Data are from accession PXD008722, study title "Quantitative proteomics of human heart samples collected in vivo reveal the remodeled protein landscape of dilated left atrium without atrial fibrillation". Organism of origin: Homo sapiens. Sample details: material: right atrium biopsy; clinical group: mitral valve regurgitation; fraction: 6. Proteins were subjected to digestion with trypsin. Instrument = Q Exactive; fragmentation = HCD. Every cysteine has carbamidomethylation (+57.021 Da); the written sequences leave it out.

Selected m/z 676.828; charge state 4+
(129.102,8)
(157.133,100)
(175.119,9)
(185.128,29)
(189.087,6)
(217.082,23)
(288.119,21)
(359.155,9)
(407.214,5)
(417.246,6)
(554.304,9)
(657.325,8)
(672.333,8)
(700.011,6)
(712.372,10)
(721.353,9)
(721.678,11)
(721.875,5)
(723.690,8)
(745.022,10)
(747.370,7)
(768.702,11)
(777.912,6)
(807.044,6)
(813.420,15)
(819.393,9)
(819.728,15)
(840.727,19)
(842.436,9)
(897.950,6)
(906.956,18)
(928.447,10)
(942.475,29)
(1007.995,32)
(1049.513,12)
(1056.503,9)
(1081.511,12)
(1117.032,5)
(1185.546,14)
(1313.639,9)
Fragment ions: y1 175.119; y3 417.246; y4 554.304; y6 712.372; y7 813.420; y7^2+ 407.214; y8 928.447; y9 1056.503; y10 1185.546; y11 1313.639; y11^2+ 657.325; y13^2+ 777.912; y14^2+ 842.436; y15^2+ 906.956; y16^2+ 942.475; y17^2+ 1007.995; y17^3+ 672.333; y18^2+ 1081.511; y19^2+ 1117.032; y19^3+ 745.022; y20^3+ 768.702; y21^3+ 807.044; y22^3+ 840.727; b2 185.128; y15-18^2+ 897.950; y18-64^2+ 1049.513; a2 157.133; internal TS 189.087; internal TD 217.082; internal TDA 288.119; internal TDAA 359.155
Hits:
#1 AITDAAM(ox)MAEELKKEQDTSAHLER: 0.90
#2 AITDAAMM(ox)AEELKKEQDTSAHLER: 0.05
Mods: oxidation on M7
Calculated monoisotopic mass: 2703.2844 Da
Matched intensity: 86%
Bond coverage: 19 of 23
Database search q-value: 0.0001
Neutral mass: 2703.283 Da
Order not shown by the fragments: A1-I2, L12-K13, S19-A20, L22-E23